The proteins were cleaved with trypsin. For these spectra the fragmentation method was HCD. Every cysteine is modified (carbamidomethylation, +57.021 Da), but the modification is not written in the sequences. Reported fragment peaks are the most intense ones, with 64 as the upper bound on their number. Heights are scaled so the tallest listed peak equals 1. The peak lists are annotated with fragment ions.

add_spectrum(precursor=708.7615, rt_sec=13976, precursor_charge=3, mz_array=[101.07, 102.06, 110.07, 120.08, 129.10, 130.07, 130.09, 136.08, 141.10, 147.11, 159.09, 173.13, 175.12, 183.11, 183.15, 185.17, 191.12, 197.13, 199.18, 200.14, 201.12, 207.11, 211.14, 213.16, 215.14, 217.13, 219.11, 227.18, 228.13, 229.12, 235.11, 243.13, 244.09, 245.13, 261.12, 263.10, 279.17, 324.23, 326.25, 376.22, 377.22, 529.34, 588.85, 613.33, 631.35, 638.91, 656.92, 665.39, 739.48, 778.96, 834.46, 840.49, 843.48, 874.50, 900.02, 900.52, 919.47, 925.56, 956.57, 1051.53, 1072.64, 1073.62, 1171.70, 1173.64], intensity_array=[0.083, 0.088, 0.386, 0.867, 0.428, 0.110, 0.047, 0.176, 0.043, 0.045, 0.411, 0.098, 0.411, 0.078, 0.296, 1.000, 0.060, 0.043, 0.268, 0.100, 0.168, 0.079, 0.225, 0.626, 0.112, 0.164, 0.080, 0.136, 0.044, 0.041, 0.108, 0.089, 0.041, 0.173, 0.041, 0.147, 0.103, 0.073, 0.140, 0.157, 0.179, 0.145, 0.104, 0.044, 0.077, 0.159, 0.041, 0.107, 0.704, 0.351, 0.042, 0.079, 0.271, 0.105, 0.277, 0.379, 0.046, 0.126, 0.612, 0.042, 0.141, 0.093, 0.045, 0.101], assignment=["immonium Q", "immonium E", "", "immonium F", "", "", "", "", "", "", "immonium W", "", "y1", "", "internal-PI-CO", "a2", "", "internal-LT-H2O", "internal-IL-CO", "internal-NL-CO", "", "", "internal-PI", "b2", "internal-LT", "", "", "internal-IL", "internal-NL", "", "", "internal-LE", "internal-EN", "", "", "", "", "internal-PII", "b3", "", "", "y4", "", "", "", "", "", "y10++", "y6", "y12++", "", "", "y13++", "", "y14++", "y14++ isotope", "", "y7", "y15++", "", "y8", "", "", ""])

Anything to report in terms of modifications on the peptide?
No modifications to list.

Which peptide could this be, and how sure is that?
VILLENLTRFWPIIQIR
Confidence in the match: 0.99

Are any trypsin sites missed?
Cleavage did not occur after R9; the total is 1.

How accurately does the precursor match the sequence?
The calculated m/z equals 708.7612; accordingly, the error equals +0.4 ppm.

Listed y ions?
y1, y4, y6, y7, y8, y10, y12, y13, y14 and y15.

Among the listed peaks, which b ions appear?
b2 and b3.